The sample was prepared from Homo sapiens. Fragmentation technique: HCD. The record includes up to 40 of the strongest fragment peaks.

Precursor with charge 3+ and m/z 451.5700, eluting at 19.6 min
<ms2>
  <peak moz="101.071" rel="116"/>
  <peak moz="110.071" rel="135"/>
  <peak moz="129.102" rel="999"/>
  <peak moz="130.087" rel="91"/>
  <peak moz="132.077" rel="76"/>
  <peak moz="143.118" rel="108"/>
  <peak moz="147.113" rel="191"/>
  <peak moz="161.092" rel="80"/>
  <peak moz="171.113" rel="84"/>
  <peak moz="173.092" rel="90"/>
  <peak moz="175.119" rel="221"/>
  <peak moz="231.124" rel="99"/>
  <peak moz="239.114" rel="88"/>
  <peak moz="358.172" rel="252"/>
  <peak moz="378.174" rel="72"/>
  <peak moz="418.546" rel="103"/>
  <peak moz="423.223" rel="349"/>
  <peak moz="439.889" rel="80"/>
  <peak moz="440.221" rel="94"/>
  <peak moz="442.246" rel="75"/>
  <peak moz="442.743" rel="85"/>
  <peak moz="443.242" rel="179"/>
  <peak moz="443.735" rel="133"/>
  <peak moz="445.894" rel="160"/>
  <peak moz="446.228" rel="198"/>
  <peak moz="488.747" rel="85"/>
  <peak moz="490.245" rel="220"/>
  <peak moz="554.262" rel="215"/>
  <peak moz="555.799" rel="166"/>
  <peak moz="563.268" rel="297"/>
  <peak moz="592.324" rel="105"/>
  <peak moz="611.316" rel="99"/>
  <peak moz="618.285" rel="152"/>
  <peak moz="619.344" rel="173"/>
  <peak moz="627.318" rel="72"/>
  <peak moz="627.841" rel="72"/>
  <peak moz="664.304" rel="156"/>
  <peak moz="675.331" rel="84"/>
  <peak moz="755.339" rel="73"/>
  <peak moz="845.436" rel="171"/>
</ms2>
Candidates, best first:
  NQKHPESIQGSK: fairly confident
Modified residues: none
Matched intensity: 45%
Cleavages seen: 4 of 11
Precursor neutral mass: 1351.688 Da
Residues the ladder does not order: N1-Q2, K3-H4, P5-E6, S7-S11
Explained peaks: Imm-Q at 101.071 | Imm-H at 110.071 | y1-H2O at 129.102 | y1-NH3 at 130.087 | y1 at 147.113 | y8^2 at 423.223 | prec-NH3^3 at 445.894 | prec-NH3^3 13C at 446.228 | y10^2 at 555.799 | y11-NH3^2 at 611.316 | y6 at 619.344 | y8 at 845.436